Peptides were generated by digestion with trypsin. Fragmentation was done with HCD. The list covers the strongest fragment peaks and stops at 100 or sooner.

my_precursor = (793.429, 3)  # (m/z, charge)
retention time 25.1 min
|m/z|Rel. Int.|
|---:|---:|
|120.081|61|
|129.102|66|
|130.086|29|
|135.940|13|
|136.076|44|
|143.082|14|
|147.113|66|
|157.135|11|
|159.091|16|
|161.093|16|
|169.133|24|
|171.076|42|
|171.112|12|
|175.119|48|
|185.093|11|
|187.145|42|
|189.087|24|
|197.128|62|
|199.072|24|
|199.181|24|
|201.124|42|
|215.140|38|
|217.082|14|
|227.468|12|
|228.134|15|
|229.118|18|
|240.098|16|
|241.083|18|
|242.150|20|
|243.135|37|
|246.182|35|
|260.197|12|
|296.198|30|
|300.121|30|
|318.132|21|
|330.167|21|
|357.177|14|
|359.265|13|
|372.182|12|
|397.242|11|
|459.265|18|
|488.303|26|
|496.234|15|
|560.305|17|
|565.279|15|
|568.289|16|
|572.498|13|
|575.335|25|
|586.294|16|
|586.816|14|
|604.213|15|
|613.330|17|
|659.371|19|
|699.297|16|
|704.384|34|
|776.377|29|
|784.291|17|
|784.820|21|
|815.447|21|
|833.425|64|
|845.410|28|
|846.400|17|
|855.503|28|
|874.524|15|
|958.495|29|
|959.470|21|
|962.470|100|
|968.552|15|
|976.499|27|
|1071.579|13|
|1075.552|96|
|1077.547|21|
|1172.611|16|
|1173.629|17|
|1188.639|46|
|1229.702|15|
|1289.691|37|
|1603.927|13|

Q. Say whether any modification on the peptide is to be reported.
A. No modification to report.

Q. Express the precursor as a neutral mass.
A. By the relation M = (m/z − 1.00728) × 3, M is 2377.265 Da.

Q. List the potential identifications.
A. TSEPVVYSLITLLEEESEIVK (prob. 99%)

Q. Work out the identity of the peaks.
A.
y8 962.470
y9 1075.552
y1 147.113
y1-H2O 129.102
y7 833.425
internal PV 197.128
y10 1188.639
immonium Y 136.076
internal IT-CO 187.145
internal SL 201.124
b2-H2O 171.076
internal IT 215.140
y11 1289.691
internal LE 243.135
y2 246.182
y6 704.384
b3-H2O 300.121
internal PVV 296.198
y1-NH3 130.086
b9-H2O 958.495
b7 776.377
b8-H2O 845.410
b9 976.499
y4 488.303
y5 575.335
b2 189.087
internal PV-CO 169.133
internal SE-H2O 199.072
internal SEI 330.167
b3 318.132
a2 161.093
b11-H2O 1172.611
internal SE 217.082
b10-H2O 1071.579
y3 359.265